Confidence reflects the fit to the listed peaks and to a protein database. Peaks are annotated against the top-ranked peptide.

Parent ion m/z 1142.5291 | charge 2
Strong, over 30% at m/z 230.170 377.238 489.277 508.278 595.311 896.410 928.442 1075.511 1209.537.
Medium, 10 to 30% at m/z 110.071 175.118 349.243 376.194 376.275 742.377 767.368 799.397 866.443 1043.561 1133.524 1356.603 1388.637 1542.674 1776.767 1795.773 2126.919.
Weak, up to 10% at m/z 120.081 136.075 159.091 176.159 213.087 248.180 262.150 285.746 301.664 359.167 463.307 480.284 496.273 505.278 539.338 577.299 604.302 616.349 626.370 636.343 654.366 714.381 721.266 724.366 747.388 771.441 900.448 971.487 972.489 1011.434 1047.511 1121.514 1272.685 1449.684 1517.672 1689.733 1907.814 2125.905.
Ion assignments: immonium F (120.08); immonium Y (136.08); y1 (175.12); cleaved tag (230.17); y2 (262.15); a1 (349.24); y3-NH3 (359.17); y3 (376.19); b1 (377.24); a2 (480.28); y4 (489.28); b2 (508.28); b3-H2O (577.30); b3 (595.31); y5 (604.30); a4 (714.38); internal PTDEYD (721.27); b4-H2O (724.37); b4 (742.38); y6 (767.37); b5 (799.40); y7 (896.41); a6 (900.45); b6 (928.44); y8 (1011.43); a7 (1047.51); b7 (1075.51); precursor-H2O++ (1133.52); y10 (1209.54); y11 (1356.60); b10 (1388.64); b11 (1517.67); y13 (1542.67); y14 (1689.73); y15 (1776.77); b13 (1795.77); y16 (1907.81)
Possible peptides:
1) [TMT6plex]-FMSFGEFPTDEYDLNSR (confidence 99%)
Modified residues: a TMT 6/10/11-plex tag on the N-terminus; Molecular formula: C100[13C]4H147N22[15N]O33S; Monoisotopic mass: 2283.0357 Da; Share of listed intensity explained: 81%; Bonds covered: 15 of 16; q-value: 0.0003; Protein's organism: Oceanidesulfovibrio marinus; Neutral mass: 2283.044 Da; Peptide ends: one end was not made by the enzyme; Residues whose order the peaks leave open: P8-T9

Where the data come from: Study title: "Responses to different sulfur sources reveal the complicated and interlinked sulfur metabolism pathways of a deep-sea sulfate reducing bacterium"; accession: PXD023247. Material from Oceanidesulfovibrio marinus was analysed. Sample details: run type: fraction series; strain: CS1; material: cells. Cleaved with trypsin. Measured on Q Exactive Plus (HCD).